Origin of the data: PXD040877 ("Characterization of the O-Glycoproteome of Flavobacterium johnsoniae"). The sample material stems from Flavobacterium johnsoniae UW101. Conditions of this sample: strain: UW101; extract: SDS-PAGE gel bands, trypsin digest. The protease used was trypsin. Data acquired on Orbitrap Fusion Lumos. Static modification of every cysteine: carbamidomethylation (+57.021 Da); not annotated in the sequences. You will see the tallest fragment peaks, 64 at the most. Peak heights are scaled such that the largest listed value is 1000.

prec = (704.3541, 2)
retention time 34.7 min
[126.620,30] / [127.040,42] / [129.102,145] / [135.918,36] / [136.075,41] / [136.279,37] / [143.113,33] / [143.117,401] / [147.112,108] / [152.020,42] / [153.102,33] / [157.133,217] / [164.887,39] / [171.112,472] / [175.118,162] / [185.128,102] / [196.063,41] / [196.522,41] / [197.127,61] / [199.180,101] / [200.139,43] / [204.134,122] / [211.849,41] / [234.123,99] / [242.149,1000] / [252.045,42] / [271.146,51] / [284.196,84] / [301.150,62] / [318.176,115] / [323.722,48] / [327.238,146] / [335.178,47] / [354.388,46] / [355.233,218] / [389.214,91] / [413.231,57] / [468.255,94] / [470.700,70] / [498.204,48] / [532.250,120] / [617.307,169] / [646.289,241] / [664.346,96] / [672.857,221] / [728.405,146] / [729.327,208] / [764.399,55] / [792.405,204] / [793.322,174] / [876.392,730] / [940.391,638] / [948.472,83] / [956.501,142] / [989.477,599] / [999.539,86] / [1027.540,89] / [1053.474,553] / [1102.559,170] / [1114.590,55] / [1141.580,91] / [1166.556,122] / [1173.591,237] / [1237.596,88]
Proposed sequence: AVAIIFM[Oxidation]NNNER
Match confidence: very strong, 99%
Lower-ranked matches: n/a
Mods: oxidation on M7; Mass error: -2.8 ppm; Matched intensity: 68%; Cleavages seen: 8 of 11; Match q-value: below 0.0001; From protein: histidine kinase (Fjoh_0560, A5FMH3); Location: 176-187; Residues the ladder does not order: A1-V2, N9-E11
Fragment assignments: 143.117: a2, 153.102: b2-18, 157.133: AI-28 internal, 171.112: b2, 175.118: y1, 185.128: AI internal, 242.149: b3, 284.196: VAI internal, 327.238: a4, 355.233: b4, 470.700: y7(2+), 532.250: y4, 646.289: y5, 729.327: y6-64, 793.322: y6, 876.392: y7-64, 940.391: y7, 989.477: y8-64, 1053.474: y8, 1102.559: y9-64, 1166.556: y9, 1173.591: y10-64, 1237.596: y10